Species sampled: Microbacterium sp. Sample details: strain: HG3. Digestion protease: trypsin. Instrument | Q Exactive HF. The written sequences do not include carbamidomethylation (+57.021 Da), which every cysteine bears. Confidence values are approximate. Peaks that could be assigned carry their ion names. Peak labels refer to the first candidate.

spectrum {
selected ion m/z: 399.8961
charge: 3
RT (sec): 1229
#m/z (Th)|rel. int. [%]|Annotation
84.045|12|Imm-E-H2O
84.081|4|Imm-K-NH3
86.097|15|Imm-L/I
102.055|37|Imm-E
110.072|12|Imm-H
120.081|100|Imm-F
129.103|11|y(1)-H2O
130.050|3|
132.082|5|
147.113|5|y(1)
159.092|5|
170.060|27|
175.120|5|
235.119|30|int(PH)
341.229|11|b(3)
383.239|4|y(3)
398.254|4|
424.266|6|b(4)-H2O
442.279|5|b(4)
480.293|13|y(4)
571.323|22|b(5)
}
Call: RLATEFPHVK
Assignment confidence: 0.99
Modified residues: none
Formula: C55H88N16O14
Monoisotopic mass: 1196.6666 Da
Intensity explained: 85%
Backbone bonds with an ion: 6 of 9
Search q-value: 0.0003
Order not fixed by the main ion series: R1-A3, H8-V9